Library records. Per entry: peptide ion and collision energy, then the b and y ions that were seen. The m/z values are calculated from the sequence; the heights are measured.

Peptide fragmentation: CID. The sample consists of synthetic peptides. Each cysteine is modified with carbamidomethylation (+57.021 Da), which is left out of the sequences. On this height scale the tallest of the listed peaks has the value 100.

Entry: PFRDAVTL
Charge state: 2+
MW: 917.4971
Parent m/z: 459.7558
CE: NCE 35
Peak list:
{132.102, 3} "y1" / {233.150, 51} "y2"
{245.128, 3} "b2" / {294.150, 3} "b5²⁺"
{332.218, 2} "y3" / {337.695, 1} "y6²⁺"
{343.685, 16} "b6²⁺" / {394.208, 63} "b7²⁺"
{401.230, 8} "b3" / {403.255, 52} "y4"
{516.257, 7} "b4" / {587.294, 9} "b5"
{674.383, 6} "y6" / {686.362, 100} "b6"
{787.410, 21} "b7" / {821.452, 3} "y7"

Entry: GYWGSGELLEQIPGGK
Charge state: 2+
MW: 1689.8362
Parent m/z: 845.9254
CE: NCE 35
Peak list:
{261.156, 1} "y3" / {358.208, 73} "y4"
{407.171, 1} "b3" / {464.193, 3} "b4"
{471.293, 12} "y5" / {551.225, 4} "b5"
{599.351, 13} "y6" / {608.246, 3} "b6"
{642.843, 3} "y13²⁺" / {728.394, 22} "y7"
{735.883, 25} "y14²⁺" / {737.289, 6} "b7"
{817.415, 25} "y15²⁺" / {954.562, 15} "y9"
{963.457, 12} "b9" / {1083.604, 6} "y10"
{1092.500, 9} "b10" / {1140.626, 10} "y11"
{1220.558, 15} "b11" / {1227.658, 7} "y12"
{1284.679, 12} "y13" / {1333.642, 100} "b12"
{1430.695, 3} "b13" / {1544.738, 3} "b15"

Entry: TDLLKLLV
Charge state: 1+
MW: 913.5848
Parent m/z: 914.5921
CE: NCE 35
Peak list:
{330.166, 8} "b3" / {443.250, 14} "b4"
{472.349, 5} "y4" / {571.345, 10} "b5"
{585.433, 2} "y5" / {684.429, 58} "b6"
{698.517, 8} "y6" / {797.513, 100} "b7"

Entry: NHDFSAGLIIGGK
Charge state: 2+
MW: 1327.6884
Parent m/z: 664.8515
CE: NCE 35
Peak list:
{204.134, 2} "y2" / {252.109, 28} "b2"
{261.156, 13} "y3" / {367.136, 15} "b3"
{374.240, 16} "y4" / {487.324, 10} "y5"
{514.204, 12} "b4" / {600.408, 3} "y6"
{601.237, 7} "b5" / {607.830, 38} "y12²⁺"
{657.429, 24} "y7" / {672.274, 1} "b6"
{728.466, 18} "y8" / {729.295, 6} "b7"
{815.499, 39} "y9" / {842.379, 11} "b8"
{955.463, 17} "b9" / {962.567, 61} "y10"
{1068.547, 18} "b10" / {1077.594, 100} "y11"
{1125.569, 4} "b11" / {1182.590, 3} "b12"

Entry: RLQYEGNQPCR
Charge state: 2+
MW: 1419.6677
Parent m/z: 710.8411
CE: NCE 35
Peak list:
{270.192, 3} "b2" / {398.251, 12} "b3"
{432.202, 28} "y3" / {495.244, 3} "b8²⁺"
{543.770, 6} "b9²⁺" / {560.261, 6} "y4"
{561.314, 12} "b4" / {632.791, 3} "y10²⁺"
{674.304, 9} "y5" / {690.357, 75} "b5"
{731.325, 81} "y6" / {747.378, 9} "b6"
{860.368, 9} "y7" / {861.421, 31} "b7"
{989.480, 100} "b8" / {1023.431, 16} "y8"
{1151.490, 12} "y9" / {1246.563, 16} "b10"
{1264.574, 34} "y10"

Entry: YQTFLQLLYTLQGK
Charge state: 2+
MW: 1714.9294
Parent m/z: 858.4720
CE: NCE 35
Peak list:
{292.129, 7} "b2" / {332.193, 5} "y3"
{393.177, 4} "b3" / {411.740, 3} "y7²⁺"
{445.277, 7} "y4" / {532.311, 3} "y9²⁺"
{540.245, 4} "b4" / {546.325, 30} "y5"
{588.853, 4} "y10²⁺" / {653.329, 14} "b5"
{662.387, 7} "y11²⁺" / {709.388, 100} "y6"
{712.911, 8} "y12²⁺" / {776.940, 4} "y13²⁺"
{781.388, 11} "b6" / {822.472, 69} "y7"
{894.472, 22} "b7" / {935.556, 31} "y8"
{1007.556, 38} "b8" / {1063.615, 26} "y9"
{1170.619, 15} "b9" / {1176.699, 23} "y10"
{1271.667, 8} "b10" / {1323.767, 12} "y11"
{1384.751, 4} "b11" / {1424.815, 26} "y12"
{1512.810, 8} "b12" / {1552.873, 1} "y13"
{1569.831, 4} "b13"

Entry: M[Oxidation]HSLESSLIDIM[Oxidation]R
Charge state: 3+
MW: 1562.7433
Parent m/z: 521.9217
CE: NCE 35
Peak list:
{175.119, 3} "y1" / {243.112, 1} "b4²⁺"
{275.636, 2} "y4²⁺" / {307.634, 1} "b5²⁺"
{322.154, 8} "y2" / {332.178, 27} "y5²⁺"
{372.134, 1} "b3" / {388.720, 8} "y6²⁺"
{394.666, 7} "b7²⁺" / {432.236, 4} "y7²⁺"
{435.238, 21} "y3" / {451.208, 66} "b8²⁺"
{475.752, 8} "y8²⁺" / {485.218, 3} "b4"
{507.750, 70} "b9²⁺" / {550.265, 88} "y4"
{565.263, 30} "b10²⁺" / {596.816, 1} "y10²⁺"
{614.260, 5} "b5" / {621.805, 14} "b11²⁺"
{640.332, 3} "y11²⁺" / {663.349, 100} "y5"
{695.323, 14} "b12²⁺" / {701.292, 5} "b6"
{776.433, 5} "y6" / {788.324, 15} "b7"
{901.408, 31} "b8"

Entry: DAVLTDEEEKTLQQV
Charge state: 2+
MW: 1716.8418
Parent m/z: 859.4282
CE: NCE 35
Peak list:
{246.145, 3} "y2" / {286.140, 4} "b3"
{374.203, 13} "y3" / {399.224, 5} "b4"
{487.287, 4} "y4" / {500.271, 4} "b5"
{565.764, 1} "b10²⁺" / {588.335, 9} "y5"
{615.298, 2} "b6" / {616.288, 5} "b11²⁺"
{672.830, 11} "b12²⁺" / {716.430, 19} "y6"
{736.859, 33} "b13²⁺" / {744.341, 11} "b7"
{766.396, 3} "y13²⁺" / {800.889, 100} "b14²⁺"
{801.915, 31} "y14²⁺" / {845.473, 9} "y7"
{873.384, 5} "b8" / {974.515, 5} "y8"
{1002.426, 20} "b9" / {1103.558, 4} "y9"
{1130.521, 17} "b10" / {1218.585, 6} "y10"
{1231.569, 17} "b11" / {1319.633, 8} "y11"
{1344.653, 56} "b12" / {1432.717, 3} "y12"
{1472.712, 43} "b13"

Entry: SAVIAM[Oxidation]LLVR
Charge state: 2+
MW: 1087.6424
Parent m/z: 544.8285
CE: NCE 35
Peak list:
{159.076, 2} "b2" / {175.119, 15} "y1"
{258.145, 31} "b3" / {274.187, 77} "y2"
{324.199, 2} "y5²⁺" / {359.718, 3} "y6²⁺"
{371.229, 19} "b4" / {387.271, 18} "y3"
{416.260, 17} "y7²⁺" / {442.266, 9} "b5"
{465.794, 100} "y8²⁺" / {500.355, 13} "y4"
{501.312, 14} "y9²⁺" / {589.301, 5} "b6"
{647.391, 21} "y5" / {702.385, 16} "b7"
{718.428, 60} "y6" / {815.470, 86} "b8"
{831.512, 52} "y7" / {914.538, 41} "b9"
{930.581, 16} "y8"

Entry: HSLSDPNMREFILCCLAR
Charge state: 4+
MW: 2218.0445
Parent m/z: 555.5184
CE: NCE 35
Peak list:
{175.119, 2} "y1" / {246.156, 6} "y2"
{260.139, 2} "y4²⁺" / {340.154, 18} "y5²⁺"
{359.240, 9} "y3" / {396.696, 25} "y6²⁺"
{425.214, 1} "b4" / {438.868, 2} "b11³⁺"
{441.692, 1} "b8²⁺" / {453.238, 3} "y7²⁺"
{476.563, 13} "b12³⁺" / {490.246, 3} "y11³⁺"
{514.257, 13} "b13³⁺" / {519.271, 29} "y4"
{519.743, 12} "b9²⁺" / {528.260, 3} "y12³⁺"
{540.241, 8} "b5" / {567.601, 5} "b14³⁺"
{584.264, 3} "b10²⁺" / {591.294, 3} "y9²⁺"
{598.953, 1} "y14³⁺" / {620.945, 4} "b15³⁺"
{627.964, 6} "y15³⁺" / {657.798, 36} "b11²⁺"
{658.639, 17} "b16³⁺" / {669.344, 2} "y10²⁺"
{679.301, 36} "y5" / {682.318, 6} "b17³⁺"
{714.340, 100} "b12²⁺" / {734.865, 3} "y11²⁺"
{770.882, 48} "b13²⁺" / {792.385, 13} "y6"
{850.898, 8} "b14²⁺" / {930.913, 3} "b15²⁺"